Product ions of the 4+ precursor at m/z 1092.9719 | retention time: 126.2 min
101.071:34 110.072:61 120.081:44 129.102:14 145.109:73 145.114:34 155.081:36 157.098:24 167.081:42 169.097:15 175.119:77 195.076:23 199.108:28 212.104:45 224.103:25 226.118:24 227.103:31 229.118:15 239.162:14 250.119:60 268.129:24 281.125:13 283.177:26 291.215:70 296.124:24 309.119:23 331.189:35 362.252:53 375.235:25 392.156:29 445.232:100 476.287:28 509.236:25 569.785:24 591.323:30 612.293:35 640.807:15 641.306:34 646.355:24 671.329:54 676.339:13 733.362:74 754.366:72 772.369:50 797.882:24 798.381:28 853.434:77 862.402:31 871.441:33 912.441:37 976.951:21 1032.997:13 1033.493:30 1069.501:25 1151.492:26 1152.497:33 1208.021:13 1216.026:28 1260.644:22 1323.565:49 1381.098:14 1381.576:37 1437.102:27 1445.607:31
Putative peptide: (itraq4)-WNPETVES(ph)PGGVEDS(ph)QQC(cam)LEVEEGPEREQHQESLR
Confidence: probable, 90%
Elemental formula: C172[13C]3H272N51[15N]O73P2S
Calculated monoisotopic mass: 4367.8437 Da
Error: +3.4 ppm
Matched intensity: 43%
Bond coverage: 11 of 34
Protein: Nestin (Nes, Q6P5H2)
Position in protein: 1181-1215
Species: Mus musculus
Measured neutral mass: 4367.858 Da
Stretches of unproven order: P3-E4, E7-C18, L19-V21, G24-E32, S33-L34
What each peak is:
101.071 34 immonium Q
110.072 61 immonium H
120.081 44 none
129.102 14 none
145.109 73 intact tag
145.114 34 none
155.081 36 none
157.098 24 none
167.081 42 none
169.097 15 none
175.119 77 y1
195.076 23 none
199.108 28 none
212.104 45 int PGG
224.103 25 none
226.118 24 none
227.103 31 none
229.118 15 none
239.162 14 none
250.119 60 none
268.129 24 none
281.125 13 none
283.177 26 none
291.215 70 none
296.124 24 none
309.119 23 none
331.189 35 b1
362.252 53 none
375.235 25 y3
392.156 29 none
445.232 100 b2
476.287 28 none
509.236 25 none
569.785 24 none
591.323 30 none
612.293 35 none
640.807 15 none
641.306 34 none
646.355 24 none
671.329 54 b4
676.339 13 none
733.362 74 y12^2+
754.366 72 b5-H2O
772.369 50 b5
797.882 24 y13^2+
798.381 28 y13^2+ isotope
853.434 77 b6-H2O
862.402 31 y14^2+
871.441 33 b6
912.441 37 none
976.951 21 none
1032.997 13 y17^2+
1033.493 30 y17^2+ isotope
1069.501 25 b8-H3PO4
1151.492 26 none
1152.497 33 none
1208.021 13 none
1216.026 28 none
1260.644 22 none
1323.565 49 none
1381.098 14 none
1381.576 37 none
1437.102 27 none
1445.607 31 none

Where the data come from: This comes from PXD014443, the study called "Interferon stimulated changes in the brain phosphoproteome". Sample origin: Mus musculus. Experimental condition: material: primary astrocytes; extract: singly phosphorylated peptides; fraction: 2. Cleavage enzyme: trypsin. Note that the instrument was Q Exactive.